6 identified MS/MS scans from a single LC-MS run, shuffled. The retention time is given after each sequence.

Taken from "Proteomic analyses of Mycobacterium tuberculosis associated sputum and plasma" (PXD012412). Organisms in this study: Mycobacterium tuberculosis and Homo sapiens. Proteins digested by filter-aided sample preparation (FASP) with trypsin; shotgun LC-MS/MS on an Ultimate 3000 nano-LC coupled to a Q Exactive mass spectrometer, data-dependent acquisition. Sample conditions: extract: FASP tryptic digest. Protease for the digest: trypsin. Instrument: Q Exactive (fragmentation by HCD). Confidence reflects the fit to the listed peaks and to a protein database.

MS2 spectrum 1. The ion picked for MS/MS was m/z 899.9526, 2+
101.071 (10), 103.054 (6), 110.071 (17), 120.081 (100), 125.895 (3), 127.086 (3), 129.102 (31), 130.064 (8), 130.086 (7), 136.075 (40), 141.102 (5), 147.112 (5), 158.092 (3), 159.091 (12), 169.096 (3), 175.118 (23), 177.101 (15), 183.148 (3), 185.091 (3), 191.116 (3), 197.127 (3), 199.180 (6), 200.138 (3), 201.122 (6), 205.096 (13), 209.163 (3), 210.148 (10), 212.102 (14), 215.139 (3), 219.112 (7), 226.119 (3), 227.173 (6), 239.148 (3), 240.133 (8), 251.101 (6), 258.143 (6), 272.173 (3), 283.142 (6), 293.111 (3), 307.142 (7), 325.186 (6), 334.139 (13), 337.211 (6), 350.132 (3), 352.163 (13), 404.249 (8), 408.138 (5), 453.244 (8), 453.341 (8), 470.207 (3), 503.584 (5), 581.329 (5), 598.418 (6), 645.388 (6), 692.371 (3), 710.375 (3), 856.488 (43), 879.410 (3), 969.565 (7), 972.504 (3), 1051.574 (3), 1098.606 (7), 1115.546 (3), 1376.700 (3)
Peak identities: imm(Q) 101.071, imm(F) 120.081, y1-H2O 129.102, y1-NH3 130.086, imm(Y) 136.075, y1 147.112, a2 177.101, int FA-CO 191.116, b2 205.096, int PN 212.102, int FA 219.112, y2-H2O 258.143, int YE 293.111, int IPN 325.186, int FAD 334.139, int ADY 350.132, b3 352.163, y3 404.249, int DYE 408.138, int PNLQ 453.244, y5 645.388, int PNLQKE 710.375, y7 856.488, y8 969.565, y9 1098.606, y11 1376.700
What it could be:
1. GFFADYEIPNLQKEK (confidence 99%)
Recorded at 79.5 min

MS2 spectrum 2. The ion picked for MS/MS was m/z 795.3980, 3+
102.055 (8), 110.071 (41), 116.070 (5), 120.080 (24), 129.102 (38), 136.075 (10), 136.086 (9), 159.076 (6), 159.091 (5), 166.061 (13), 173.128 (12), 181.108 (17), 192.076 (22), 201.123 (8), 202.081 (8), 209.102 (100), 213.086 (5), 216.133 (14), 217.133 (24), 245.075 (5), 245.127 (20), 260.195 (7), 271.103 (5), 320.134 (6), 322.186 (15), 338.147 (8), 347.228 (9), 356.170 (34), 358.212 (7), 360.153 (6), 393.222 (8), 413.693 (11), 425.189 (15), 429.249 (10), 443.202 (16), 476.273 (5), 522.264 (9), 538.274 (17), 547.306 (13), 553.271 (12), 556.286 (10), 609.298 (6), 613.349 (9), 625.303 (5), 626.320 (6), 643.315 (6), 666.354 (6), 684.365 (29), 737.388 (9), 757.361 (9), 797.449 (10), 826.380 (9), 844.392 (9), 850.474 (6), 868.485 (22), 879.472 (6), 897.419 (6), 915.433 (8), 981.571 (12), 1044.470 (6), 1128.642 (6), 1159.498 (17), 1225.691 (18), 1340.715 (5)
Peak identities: imm(E) 102.055, imm(H) 110.071, imm(F) 120.080, int SA 159.076, int SI-CO 173.128, a2 181.108, int SI 201.123, int SN 202.081, b2 209.102, int DP 213.086, int SK 216.133, int PF-CO 217.133, int ED 245.075, int PF 245.127, y2 260.195, int HAE-H2O 320.134, int AIH 322.186, int HAE 338.147, y3 347.228, b3 356.170, int PFI 358.212, int DPF 360.153, int AIHA 393.222, b8-H2O^2 413.693, b4-H2O 425.189, int PFIA 429.249, b4 443.202, y4 476.273, b5-H2O 538.274, y5 547.306, b5 556.286, y11^2 613.349, b6-H2O 625.303, b6 643.315, y6-H2O 666.354, y6 684.365, b7 757.361, y7 797.449, b8-H2O 826.380, b8 844.392, y8-H2O 850.474, y8 868.485, b9-H2O 897.419, b9 915.433, y9 981.571, b10 1044.470, y10 1128.642, b11 1159.498, y11 1225.691, y12 1340.715
What it could be:
1. AHFSISNSAEDPFIAIHAESKL (confidence 99%)
Recorded at 81.8 min

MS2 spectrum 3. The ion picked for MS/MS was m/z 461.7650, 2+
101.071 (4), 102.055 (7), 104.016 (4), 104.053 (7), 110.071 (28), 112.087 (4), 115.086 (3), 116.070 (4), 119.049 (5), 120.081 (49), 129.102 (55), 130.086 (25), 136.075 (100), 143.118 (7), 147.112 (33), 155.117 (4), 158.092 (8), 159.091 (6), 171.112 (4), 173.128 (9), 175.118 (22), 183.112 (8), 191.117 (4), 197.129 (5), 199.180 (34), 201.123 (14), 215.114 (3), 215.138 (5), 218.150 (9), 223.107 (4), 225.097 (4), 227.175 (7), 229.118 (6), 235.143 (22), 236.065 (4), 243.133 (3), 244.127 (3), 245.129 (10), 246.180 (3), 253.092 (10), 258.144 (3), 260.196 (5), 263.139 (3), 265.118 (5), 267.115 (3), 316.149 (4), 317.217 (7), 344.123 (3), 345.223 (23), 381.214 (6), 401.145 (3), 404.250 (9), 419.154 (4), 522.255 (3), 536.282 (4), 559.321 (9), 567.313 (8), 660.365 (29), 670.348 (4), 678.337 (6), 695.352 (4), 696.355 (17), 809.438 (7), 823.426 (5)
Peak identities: imm(E) 102.055, y1-H2O 129.102, y1-NH3 130.086, imm(Y) 136.075, y1 147.112, a2 199.180, b2 227.175, int SGL 258.144, y2 260.196, y3 317.217, y4 404.250, y5 567.313, y6-H2O 678.337, y6 696.355, y7 809.438
What it could be:
1. LLEYSGLK (confidence 99%)
Recorded at 54.3 min

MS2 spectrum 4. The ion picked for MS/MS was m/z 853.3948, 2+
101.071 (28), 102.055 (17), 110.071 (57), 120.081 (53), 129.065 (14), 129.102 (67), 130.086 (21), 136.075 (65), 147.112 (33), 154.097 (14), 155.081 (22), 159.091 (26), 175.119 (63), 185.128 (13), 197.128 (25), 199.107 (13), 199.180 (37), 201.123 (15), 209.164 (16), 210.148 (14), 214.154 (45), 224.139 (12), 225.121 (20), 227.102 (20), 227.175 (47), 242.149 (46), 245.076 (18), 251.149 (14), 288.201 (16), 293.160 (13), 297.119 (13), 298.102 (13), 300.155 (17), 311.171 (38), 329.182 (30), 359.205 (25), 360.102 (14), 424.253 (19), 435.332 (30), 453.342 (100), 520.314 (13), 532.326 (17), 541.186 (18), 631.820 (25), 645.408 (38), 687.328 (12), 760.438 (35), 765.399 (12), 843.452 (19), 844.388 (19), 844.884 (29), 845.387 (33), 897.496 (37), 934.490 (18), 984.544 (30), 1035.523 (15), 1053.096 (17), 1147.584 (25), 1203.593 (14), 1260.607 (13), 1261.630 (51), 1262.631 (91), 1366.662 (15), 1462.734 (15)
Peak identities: a1 101.071, imm(E) 102.055, imm(H) 110.071, imm(Y) 136.075, y1 175.119, y2 288.201, b3-H2O 297.119, b3-NH3 298.102, int DED 360.102, y4 532.326, b5-H2O 541.186, y10^2 631.820, y5 645.408, y11-H2O^2 687.328, y6 760.438, parent-H2O^2 844.388, parent-NH3^2 844.884, parent-NH3^2 isotope 845.387, y7 897.496, y8 984.544, y9 1147.584, y10 1262.631
What it could be:
1. QADEDYSHDLMLLR (confidence 99%)
Recorded at 75.0 min

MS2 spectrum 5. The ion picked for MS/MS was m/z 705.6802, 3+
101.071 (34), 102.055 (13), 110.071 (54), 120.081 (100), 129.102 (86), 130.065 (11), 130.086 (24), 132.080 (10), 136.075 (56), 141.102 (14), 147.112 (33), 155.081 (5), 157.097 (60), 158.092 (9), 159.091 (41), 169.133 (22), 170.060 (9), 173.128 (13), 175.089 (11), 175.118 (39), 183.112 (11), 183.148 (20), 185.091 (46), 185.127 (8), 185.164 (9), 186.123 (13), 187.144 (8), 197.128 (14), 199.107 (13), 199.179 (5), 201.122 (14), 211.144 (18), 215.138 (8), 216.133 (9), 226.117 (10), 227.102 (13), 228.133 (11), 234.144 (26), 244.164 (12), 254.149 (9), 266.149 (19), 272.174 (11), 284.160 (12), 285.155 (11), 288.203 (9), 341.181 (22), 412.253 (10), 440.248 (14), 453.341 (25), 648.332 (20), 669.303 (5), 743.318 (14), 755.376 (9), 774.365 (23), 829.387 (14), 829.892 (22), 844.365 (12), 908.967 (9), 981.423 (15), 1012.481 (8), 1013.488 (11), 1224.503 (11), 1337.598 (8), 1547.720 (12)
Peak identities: imm(Q) 101.071, imm(E) 102.055, imm(H) 110.071, imm(F) 120.081, y1-H2O 129.102, y1-NH3 130.086, y1 147.112, a2 157.097, int PV-CO 169.133, int PI-CO 183.148, b2 185.091, int PV 197.128, int PI 211.144, y2-H2O 216.133, int QP 226.117, int VQ 228.133, y2 234.144, int PVG 254.149, b3-H2O 266.149, b3 284.160, int GVQ 285.155, b4 341.181, a5 412.253, b5 440.248, b7-NH3 648.332, y12^2 669.303, y7 743.318, y14^2 774.365, y15-H2O^2 829.387, y15-H2O^2 isotope 829.892, y8 844.365, y9 981.423, y11 1224.503, y12 1337.598, y14 1547.720
What it could be:
1. SPVGVQPILNEHTFCAGMSK (confidence 99%)
Recorded at 74.6 min

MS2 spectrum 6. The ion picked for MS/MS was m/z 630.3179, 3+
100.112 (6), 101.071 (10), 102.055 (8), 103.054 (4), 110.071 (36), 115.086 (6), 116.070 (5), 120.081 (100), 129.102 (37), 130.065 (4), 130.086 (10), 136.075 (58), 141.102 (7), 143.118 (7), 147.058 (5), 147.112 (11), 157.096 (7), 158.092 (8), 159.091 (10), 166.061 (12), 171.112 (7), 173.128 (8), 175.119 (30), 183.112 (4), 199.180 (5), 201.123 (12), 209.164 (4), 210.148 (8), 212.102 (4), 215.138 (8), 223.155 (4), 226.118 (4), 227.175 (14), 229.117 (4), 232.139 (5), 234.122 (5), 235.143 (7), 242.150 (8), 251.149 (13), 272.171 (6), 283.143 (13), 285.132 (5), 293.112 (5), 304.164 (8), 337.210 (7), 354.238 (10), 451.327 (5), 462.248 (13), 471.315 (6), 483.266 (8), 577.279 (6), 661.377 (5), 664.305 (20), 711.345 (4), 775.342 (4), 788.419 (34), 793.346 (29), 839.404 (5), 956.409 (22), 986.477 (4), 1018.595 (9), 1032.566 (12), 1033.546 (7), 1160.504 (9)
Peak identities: imm(Q) 101.071, imm(E) 102.055, imm(H) 110.071, imm(F) 120.081, y1-NH3 158.092, y1 175.119, a2 223.155, b2 251.149, y2 272.171, y4 483.266, y6 711.345, y7 839.404, y8 986.477
What it could be:
1. IHFTFKEFQNNPNPR (confidence 99%)
Recorded at 63.4 min